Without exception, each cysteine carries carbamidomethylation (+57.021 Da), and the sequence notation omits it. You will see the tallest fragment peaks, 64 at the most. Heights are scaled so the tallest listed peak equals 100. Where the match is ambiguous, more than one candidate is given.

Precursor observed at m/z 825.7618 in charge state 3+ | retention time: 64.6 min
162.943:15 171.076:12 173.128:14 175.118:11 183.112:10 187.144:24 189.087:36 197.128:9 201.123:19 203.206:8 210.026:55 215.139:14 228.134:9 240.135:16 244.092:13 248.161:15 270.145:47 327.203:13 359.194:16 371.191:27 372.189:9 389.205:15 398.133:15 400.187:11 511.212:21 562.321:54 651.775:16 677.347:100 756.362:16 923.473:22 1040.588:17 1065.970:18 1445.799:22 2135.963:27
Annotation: 248.16: y_2 +TK, 562.32: y_5 +GKE, 677.35: y_6 +D, 189.09: b_2 +ST, 389.21: b_4 +VT, 359.19: y_3-H2O, 171.08: b_2-H2O, 270.15: b_3-H2O, 371.19: b_4-H2O, 173.13: TV-CO internal, 183.11: TV-H2O internal, 187.14: TL-CO internal, 197.13: TL-H2O internal, 201.12: TV internal, 215.14: TL internal, 228.13: NL internal, 327.20: NLV internal, 400.19: GDNL internal
Potential peptides: {"STVTLEGDNLVQVQKWDGKETK": 0.90}
Calculated mass: 2474.2653 Da
Error: -0.7 ppm
Bond coverage: 5 of 21
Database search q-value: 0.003
Observed mass: 2474.264 Da

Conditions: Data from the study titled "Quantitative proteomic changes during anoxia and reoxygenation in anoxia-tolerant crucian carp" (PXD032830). Sample details: organism: Carassius carassius. Digestion of the proteins employed trypsin. Data acquired on Q Exactive.